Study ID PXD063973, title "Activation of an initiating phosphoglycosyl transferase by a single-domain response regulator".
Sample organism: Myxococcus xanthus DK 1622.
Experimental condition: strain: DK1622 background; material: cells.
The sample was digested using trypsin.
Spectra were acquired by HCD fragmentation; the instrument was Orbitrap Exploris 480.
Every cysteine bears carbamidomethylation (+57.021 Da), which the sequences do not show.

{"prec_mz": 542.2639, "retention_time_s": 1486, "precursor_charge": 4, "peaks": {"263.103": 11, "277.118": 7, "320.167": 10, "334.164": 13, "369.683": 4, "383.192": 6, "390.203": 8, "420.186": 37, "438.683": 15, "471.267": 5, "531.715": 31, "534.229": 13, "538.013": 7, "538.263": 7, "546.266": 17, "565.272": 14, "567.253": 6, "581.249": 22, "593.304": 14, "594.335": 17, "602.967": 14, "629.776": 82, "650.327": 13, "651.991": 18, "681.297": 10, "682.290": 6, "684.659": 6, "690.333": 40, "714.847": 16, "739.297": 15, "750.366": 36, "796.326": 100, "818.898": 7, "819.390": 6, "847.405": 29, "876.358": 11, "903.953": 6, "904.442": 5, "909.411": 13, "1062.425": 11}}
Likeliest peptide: PDFLGHAENPLREEEWAR
ID confidence: 99%
Mass error: -1.2 ppm; Share of listed intensity explained: 31%; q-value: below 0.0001; Organism: Myxococcus xanthus; Measured neutral mass: 2165.026 Da
Interpreted peaks: 593.304: y9²⁺ | 650.327: y10²⁺ | 714.847: y11²⁺ | 750.366: y12²⁺ | 818.898: y13²⁺ | 546.266: y13³⁺ | 847.405: y14²⁺ | 565.272: y14³⁺ | 903.953: y15²⁺ | 602.967: y15³⁺ | 651.991: y16³⁺ | 334.164: b6²⁺ | 369.683: b7²⁺ | 538.013: prec-NH3⁴⁺ | 538.263: prec-NH3⁴⁺ isotope